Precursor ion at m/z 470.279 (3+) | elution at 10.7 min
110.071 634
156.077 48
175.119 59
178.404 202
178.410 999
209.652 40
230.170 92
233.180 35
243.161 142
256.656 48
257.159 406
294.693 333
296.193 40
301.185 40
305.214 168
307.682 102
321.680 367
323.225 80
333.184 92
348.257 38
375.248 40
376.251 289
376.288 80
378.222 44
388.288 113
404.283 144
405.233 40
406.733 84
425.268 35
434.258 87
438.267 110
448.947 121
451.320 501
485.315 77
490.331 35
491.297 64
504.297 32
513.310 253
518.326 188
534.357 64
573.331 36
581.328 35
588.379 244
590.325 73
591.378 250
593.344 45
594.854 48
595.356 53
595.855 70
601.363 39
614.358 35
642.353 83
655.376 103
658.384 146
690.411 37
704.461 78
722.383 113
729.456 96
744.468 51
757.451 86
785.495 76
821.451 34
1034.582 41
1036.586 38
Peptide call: [TMTpro]-VNM[Oxidation]GVHK[TMTpro]
Chance of being right: 99%
Modifications: a TMTpro tag on the N-terminus, oxidation on M3 and a TMTpro tag on K7
Formula: C49[13C]14H107N13[15N]4O16S
Calculated monoisotopic mass: 1407.8154 Da
Explained intensity: 35%
Marked peaks: y1 451.320, y2 588.379, y2(2+) 294.693, y4 744.468, b1 404.283, b2 518.326, b4 722.383, b5 821.451, b3-CH4SO 601.363, b4-CH4SO 658.384, b5-CH4SO 757.451, a1 376.288, a2 490.331, p-CH4SO(3+) 448.947, imm(H) 110.071, cleaved tag 305.214

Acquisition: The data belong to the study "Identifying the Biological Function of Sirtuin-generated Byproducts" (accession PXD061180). Taxon: Homo sapiens. Conditions of this sample: strain: HCT116; material: cell lysate; extract: soluble fraction after 48-58 °C heat gradient; multiplexed treatments: water control, O-acetyl-ADP-ribose, ADP-ribose, nicotinamide, NAD, AMP (1 mM each). The protein sample was treated with trypsin for digestion. MS2 spectra: HCD, acquired on Orbitrap Fusion Lumos.